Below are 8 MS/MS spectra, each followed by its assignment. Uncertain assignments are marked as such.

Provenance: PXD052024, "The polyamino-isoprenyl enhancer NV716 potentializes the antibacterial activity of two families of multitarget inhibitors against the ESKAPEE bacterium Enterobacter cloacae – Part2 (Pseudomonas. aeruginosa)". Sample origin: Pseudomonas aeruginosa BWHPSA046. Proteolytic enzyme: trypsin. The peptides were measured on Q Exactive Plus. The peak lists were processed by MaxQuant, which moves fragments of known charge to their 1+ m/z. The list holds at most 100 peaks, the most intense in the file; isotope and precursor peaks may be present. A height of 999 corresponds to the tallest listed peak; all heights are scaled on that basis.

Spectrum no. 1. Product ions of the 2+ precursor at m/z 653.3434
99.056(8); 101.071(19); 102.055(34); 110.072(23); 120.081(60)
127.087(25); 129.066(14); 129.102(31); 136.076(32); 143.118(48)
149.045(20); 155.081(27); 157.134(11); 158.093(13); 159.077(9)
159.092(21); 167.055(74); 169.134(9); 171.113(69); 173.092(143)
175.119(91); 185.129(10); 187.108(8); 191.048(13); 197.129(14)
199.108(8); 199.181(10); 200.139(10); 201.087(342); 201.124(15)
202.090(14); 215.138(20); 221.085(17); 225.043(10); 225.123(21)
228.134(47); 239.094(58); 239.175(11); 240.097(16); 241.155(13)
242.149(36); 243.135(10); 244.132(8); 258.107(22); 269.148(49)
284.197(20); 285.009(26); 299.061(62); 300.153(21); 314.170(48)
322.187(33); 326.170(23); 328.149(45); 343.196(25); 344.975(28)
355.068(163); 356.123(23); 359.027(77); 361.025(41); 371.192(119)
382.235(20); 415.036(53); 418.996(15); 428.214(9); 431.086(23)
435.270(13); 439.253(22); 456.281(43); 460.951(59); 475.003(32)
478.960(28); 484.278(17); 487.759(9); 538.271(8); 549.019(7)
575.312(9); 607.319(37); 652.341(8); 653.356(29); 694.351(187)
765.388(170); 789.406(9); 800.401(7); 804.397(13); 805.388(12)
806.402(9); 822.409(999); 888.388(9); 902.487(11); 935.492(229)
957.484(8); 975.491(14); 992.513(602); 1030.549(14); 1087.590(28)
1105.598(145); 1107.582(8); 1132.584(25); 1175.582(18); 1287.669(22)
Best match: AELGLGASD[Carbamidomethyl]LFR (very likely)
Calculated monoisotopic mass: 1304.6725 Da
Error: -0.2 ppm
Bond coverage: 10 of 11
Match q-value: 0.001
Protein match: Aconitate hydratase B (acnB, Q9I2V5)
Residues whose order the peaks leave open: A1-E2
Assigned peaks:
175.119	y1
322.187	y2
435.270	y3
607.319	y4
694.351	y5
765.388	y6
822.409	y7
935.492	y8
992.513	y9
1105.598	y10
201.087	b2
314.170	b3
371.192	b4
484.278	b5
158.093	y1-NH3
804.397	y7-H2O
805.388	y7-NH3
975.491	y9-NH3
487.759	y9-H2O 2+
1087.590	y10-H2O
173.092	a2
343.196	a4
456.281	a5
101.071	GA-CO internal
129.066	GA internal
143.118	LG-CO internal
159.077	AS internal
171.113	LG internal
215.138	EL-CO internal
225.123	EL-H2O internal
228.134	GLG internal
242.149	LGA internal
243.135	EL internal
284.197	LGL internal
300.153	ELG internal
102.055	immonium E
120.081	immonium F
202.090	b2 iso1

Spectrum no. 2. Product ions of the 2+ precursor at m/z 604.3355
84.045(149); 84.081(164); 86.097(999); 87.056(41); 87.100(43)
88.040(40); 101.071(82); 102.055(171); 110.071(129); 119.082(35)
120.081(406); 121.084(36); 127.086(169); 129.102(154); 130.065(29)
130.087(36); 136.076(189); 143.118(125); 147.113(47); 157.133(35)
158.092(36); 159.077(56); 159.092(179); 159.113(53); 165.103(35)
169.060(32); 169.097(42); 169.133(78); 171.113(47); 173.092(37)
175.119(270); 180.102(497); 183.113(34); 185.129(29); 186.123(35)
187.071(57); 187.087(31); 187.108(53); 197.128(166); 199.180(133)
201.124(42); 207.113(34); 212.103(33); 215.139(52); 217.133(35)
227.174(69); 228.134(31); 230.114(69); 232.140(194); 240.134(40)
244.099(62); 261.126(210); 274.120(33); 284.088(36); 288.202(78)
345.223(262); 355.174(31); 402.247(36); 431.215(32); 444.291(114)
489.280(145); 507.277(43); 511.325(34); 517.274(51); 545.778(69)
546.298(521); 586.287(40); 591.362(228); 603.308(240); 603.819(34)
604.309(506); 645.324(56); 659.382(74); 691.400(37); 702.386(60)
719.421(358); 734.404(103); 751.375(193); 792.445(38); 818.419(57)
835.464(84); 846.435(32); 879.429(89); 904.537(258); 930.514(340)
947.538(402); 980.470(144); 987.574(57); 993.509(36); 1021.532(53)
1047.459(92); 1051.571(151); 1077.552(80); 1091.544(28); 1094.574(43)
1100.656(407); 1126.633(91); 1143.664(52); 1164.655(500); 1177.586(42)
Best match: LM[Oxidation]GK[Carbamyl]QFVLGR (very likely)
Calculated monoisotopic mass: 1206.6543 Da
Error: +1.8 ppm
Bond coverage: 8 of 9
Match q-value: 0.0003
Residues whose order the peaks leave open: G3-K4
Assigned peaks:
175.119	y1
232.140	y2
345.223	y3
444.291	y4
591.362	y5
719.421	y6
947.538	y8
1094.574	y9
261.126	b2
517.274	b9 2+
158.092	y1-NH3
702.386	y6-NH3
930.514	y8-NH3
1077.552	y9-NH3
197.128	b2-CH4SO
546.298	K[Carbamyl]QFV internal
84.045	immonium Q-NH3
86.097	immonium L/I
101.071	immonium Q
120.081	immonium F
87.100	immonium L/I iso1
121.084	immonium F iso1

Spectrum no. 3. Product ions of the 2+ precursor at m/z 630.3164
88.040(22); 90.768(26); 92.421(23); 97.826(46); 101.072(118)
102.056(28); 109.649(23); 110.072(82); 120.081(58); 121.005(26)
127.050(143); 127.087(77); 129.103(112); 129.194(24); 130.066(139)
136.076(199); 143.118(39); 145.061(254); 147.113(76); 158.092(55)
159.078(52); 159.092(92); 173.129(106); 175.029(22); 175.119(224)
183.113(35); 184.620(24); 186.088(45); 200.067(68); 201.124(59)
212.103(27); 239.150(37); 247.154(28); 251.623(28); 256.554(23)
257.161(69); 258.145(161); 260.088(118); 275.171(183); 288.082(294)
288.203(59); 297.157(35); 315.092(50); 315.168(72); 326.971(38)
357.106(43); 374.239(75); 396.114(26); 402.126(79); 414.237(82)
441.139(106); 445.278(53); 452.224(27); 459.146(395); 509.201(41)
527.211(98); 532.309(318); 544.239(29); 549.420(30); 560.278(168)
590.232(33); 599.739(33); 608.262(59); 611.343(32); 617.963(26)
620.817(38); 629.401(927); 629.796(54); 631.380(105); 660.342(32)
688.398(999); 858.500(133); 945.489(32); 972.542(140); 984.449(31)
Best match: [Carbamidomethyl]-DDNGIGVSAVQK (toss-up) / DD[Carbamidomethyl]NGIGVSAVQK (long shot) / D[Carbamidomethyl]DNGIGVSAVQK (long shot)
Assigned peaks for the leading candidate:
147.113	y1
275.171	y2
374.239	y3
445.278	y4
532.309	y5
688.398	y7
858.500	y9
972.542	y10
288.082	b2
402.126	b3
459.146	b4
129.103	y1-H2O
257.161	y2-H2O
258.145	y2-NH3
441.139	b4-H2O
145.061	a1
260.088	a2
159.078	SA internal
315.168	GVSA internal
88.040	immonium D
101.072	immonium Q

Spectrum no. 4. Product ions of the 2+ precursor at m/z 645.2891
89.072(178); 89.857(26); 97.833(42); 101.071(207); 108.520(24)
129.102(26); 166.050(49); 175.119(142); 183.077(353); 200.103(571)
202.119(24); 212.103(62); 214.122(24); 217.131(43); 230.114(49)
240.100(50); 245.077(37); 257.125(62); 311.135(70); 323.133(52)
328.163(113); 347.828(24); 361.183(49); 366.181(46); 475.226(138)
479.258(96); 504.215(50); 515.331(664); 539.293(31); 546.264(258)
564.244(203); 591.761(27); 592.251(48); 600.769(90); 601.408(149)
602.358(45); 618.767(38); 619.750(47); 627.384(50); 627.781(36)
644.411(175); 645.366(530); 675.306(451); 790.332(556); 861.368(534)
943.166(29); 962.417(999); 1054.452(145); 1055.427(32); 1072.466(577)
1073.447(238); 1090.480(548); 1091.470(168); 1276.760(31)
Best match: AQQTADEANE[Carbamidomethyl]R (very likely)
Calculated monoisotopic mass: 1288.5644 Da
Error: -0.6 ppm
Bond coverage: 9 of 10
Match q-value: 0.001
Protein match: Major outer membrane lipoprotein (oprI, P11221)
Residues whose order the peaks leave open: A1-Q2
Assigned peaks:
175.119	y1
361.183	y2
475.226	y3
546.264	y4
675.306	y5
790.332	y6
861.368	y7
962.417	y8
1090.480	y9
200.103	b2
328.163	b3
1072.466	y9-H2O
1073.447	y9-NH3
600.769	y10-H2O 2+
183.077	b2-NH3
311.135	b3-NH3
202.119	QT-CO internal
212.103	QT-H2O internal
230.114	QT internal
245.077	DE internal
257.125	QQ internal
101.071	immonium Q

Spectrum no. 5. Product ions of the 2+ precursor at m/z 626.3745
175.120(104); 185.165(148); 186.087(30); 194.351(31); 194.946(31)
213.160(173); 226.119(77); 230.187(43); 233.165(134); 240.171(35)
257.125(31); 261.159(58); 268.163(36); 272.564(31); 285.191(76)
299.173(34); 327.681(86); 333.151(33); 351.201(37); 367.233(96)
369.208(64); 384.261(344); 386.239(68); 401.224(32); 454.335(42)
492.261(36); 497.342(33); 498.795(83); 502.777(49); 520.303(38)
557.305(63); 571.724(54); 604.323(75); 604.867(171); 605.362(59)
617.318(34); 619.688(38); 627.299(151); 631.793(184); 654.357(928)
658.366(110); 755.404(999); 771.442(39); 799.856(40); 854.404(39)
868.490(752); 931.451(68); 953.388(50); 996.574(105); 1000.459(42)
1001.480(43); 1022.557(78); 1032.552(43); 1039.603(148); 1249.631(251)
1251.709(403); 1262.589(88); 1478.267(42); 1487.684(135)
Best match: LVK[Carbamyl]ITPPGLDR (very likely)
Calculated monoisotopic mass: 1250.7347 Da
Error: -0.2 ppm
Bond coverage: 6 of 10
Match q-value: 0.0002
Protein match: Adenosylmethionine-8-amino-7-oxononanoate aminotransferase (bioA, A0A069Q937)
Residues whose order the peaks leave open: L1-V2, P7-D10
Assigned peaks:
175.120	y1
557.305	y5
654.357	y6
327.681	y6 2+
755.404	y7
868.490	y8
1039.603	y9
520.303	y9 2+
213.160	b2
384.261	b3
497.342	b4
1022.557	y9-NH3
367.233	b3-NH3
185.165	a2
268.163	PGL internal
285.191	K[Carbamyl]I internal
386.239	K[Carbamyl]IT internal

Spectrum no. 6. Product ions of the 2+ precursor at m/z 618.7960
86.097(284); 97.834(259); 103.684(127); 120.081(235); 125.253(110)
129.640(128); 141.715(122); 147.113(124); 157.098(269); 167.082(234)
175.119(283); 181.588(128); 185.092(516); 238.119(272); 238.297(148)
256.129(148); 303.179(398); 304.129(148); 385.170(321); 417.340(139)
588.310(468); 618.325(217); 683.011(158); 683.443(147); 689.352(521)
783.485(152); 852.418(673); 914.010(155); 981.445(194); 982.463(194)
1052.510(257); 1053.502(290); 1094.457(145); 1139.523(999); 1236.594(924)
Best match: PSAEYTGVEQR (near certain)
Calculated monoisotopic mass: 1235.5782 Da
Error: -0.6 ppm
Bond coverage: 8 of 10
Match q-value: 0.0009
Residues whose order the peaks leave open: G7-E9
Assigned peaks:
175.119	y1
303.179	y2
588.310	y5
689.352	y6
852.418	y7
981.445	y8
1052.510	y9
1139.523	y10
185.092	b2
256.129	b3
385.170	b4
167.082	b2-H2O
238.119	b3-H2O
157.098	a2

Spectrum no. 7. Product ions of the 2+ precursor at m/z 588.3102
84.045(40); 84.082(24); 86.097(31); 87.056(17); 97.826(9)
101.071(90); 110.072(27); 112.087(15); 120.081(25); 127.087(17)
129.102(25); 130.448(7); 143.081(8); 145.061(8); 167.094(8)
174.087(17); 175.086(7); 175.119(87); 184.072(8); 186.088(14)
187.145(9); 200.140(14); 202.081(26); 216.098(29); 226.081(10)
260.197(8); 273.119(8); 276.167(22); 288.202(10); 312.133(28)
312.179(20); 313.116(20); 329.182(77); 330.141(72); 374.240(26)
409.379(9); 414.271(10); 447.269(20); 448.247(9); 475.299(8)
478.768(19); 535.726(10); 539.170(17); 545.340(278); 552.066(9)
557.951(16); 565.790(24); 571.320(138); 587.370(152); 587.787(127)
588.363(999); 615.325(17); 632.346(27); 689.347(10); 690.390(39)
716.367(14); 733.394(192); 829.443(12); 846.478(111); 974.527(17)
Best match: NSQITNAK[Carbamyl]TR (very likely)
Calculated monoisotopic mass: 1174.6054 Da
Error: +0.3 ppm
Bond coverage: 7 of 9
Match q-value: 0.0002
Protein match: Putrescine--pyruvate aminotransferase (spuC, Q9I6J2)
Residues whose order the peaks leave open: N1-S2, N6-A7
Assigned peaks:
175.119	y1
276.167	y2
447.269	y3
632.346	y5
733.394	y6
846.478	y7
974.527	y8
202.081	b2
330.141	b3
615.325	y5-NH3
716.367	y6-NH3
829.443	y7-NH3
478.768	y8-H2O 2+
184.072	b2-H2O
312.133	b3-H2O
313.116	b3-NH3
87.056	a1
174.087	a2
186.088	NA internal
216.098	SQ internal
329.182	SQI internal
84.045	immonium Q-NH3
86.097	immonium L/I
101.071	immonium Q
112.087	immonium R-NH3

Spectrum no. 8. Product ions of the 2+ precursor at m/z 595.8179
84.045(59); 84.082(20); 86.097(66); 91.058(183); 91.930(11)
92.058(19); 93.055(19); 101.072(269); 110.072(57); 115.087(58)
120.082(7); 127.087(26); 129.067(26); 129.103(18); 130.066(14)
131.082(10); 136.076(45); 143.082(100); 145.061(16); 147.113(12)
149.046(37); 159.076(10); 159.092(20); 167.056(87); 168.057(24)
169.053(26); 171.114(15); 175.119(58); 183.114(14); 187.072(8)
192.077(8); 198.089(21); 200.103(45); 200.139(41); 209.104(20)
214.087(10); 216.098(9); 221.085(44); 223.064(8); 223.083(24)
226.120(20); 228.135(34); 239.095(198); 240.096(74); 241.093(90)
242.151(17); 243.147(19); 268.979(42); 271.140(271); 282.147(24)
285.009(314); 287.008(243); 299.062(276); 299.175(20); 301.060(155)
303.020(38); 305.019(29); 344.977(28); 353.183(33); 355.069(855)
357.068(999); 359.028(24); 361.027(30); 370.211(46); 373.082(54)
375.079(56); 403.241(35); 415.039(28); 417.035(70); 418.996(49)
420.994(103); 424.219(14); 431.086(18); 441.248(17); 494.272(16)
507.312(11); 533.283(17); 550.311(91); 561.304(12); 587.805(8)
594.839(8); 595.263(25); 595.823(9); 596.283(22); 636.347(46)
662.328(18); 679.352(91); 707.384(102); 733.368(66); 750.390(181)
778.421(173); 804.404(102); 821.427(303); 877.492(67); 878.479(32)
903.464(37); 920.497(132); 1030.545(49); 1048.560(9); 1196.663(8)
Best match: AAQVAAEFGK[Carbamyl]R (very likely)
Calculated monoisotopic mass: 1189.6204 Da
Error: +0.7 ppm
Bond coverage: 8 of 10
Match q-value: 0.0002
Residues whose order the peaks leave open: G9-K10
Assigned peaks:
175.119	y1
403.241	y3
550.311	y4
679.352	y5
750.390	y6
821.427	y7
920.497	y8
1048.560	y9
143.082	b2
271.140	b3
370.211	b4
441.248	b5
533.283	y4-NH3
662.328	y5-NH3
733.368	y6-NH3
804.404	y7-NH3
903.464	y8-NH3
1030.545	y9-H2O
353.183	b4-NH3
424.219	b5-NH3
494.272	b6-H2O
115.087	a2
243.147	a3
242.151	VAA internal
84.045	immonium E-H2O
101.072	immonium Q
120.082	immonium F